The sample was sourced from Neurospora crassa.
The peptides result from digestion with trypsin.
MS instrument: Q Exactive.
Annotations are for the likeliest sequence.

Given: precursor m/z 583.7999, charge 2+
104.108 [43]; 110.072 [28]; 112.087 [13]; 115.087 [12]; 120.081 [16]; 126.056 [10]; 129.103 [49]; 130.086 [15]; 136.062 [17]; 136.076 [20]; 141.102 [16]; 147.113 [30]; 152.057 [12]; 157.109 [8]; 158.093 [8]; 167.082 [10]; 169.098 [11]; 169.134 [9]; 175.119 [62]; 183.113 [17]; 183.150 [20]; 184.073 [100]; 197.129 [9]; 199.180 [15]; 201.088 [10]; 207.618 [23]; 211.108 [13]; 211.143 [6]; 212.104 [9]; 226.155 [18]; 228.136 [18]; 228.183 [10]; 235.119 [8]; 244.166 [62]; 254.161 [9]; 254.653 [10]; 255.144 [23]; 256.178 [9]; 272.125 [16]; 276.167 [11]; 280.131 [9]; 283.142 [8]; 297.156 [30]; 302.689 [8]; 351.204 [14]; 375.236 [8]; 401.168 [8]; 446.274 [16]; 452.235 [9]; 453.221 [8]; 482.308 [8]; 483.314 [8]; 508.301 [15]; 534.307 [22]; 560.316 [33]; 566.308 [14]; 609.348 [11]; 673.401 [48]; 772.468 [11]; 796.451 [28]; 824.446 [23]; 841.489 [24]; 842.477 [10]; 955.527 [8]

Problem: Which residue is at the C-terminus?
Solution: That is arginine (R).

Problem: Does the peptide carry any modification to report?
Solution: Yes. Mods: phosphorylation on S3.

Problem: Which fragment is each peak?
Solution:
175.12,y1 +R
276.17,y2 +T
375.24,y3 +V
446.27,y4 +A
560.32,y5 +N
673.40,y6 +L
772.47,y7 +V
228.14,b2 +LN
157.11,y1-H2O
158.09,y1-NH3
841.49,y8-H3PO4
955.53,y9-H3PO4
211.11,b2-NH3
297.16,b3-H3PO4
112.09,imm R-NH3

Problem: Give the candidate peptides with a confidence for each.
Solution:
* LNS[Phospho]VLNAVTR - 99%

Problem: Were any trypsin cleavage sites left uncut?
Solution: Zero missed sites.

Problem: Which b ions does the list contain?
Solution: b2.

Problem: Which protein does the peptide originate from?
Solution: Mitochondrial import inner membrane translocase subunit tim23 (tim23, U9W395), residues 143 to 152.